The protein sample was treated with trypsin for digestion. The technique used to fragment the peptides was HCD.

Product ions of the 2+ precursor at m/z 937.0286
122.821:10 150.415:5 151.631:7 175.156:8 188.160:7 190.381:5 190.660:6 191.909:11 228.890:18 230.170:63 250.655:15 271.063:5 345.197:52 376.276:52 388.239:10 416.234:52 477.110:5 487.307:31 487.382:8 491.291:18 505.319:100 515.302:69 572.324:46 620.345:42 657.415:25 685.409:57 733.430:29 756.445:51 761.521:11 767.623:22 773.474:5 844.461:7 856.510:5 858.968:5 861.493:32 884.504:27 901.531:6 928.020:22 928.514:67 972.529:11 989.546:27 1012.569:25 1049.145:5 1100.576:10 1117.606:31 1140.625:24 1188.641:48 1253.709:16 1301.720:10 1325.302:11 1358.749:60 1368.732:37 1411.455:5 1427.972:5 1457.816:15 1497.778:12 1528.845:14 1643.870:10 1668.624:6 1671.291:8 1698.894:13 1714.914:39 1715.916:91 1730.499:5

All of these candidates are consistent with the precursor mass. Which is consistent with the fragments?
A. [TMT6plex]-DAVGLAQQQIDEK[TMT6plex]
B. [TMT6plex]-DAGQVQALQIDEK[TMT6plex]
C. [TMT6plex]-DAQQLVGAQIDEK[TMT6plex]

Answer A: [TMT6plex]-DAVGLAQQQIDEK[TMT6plex].

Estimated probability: 99%
Interpreted peaks:
376.276,y1 +K[TMT6plex]
505.319,y2 +E
620.345,y3 +D
733.430,y4 +I
861.493,y5 +Q
989.546,y6 +Q
1117.606,y7 +Q
1188.641,y8 +A
1301.720,y9 +L
1358.749,y10 +G
1457.816,y11 +V
1528.845,y12 +A
345.197,b1 +[TMT6plex]-D
416.234,b2 +A
515.302,b3 +V
572.324,b4 +G
685.409,b5 +L
756.445,b6 +A
884.504,b7 +Q
1012.569,b8 +Q
1140.625,b9 +Q
1253.709,b10 +I
1368.732,b11 +D
1497.778,b12 +E
844.461,y5-NH3
972.529,y6-NH3
1100.576,y7-NH3
388.239,a2
487.307,a3
657.415,a5
856.510,a7
928.020,precursor-H2O++
928.514,precursor-NH3++
230.170,tag ion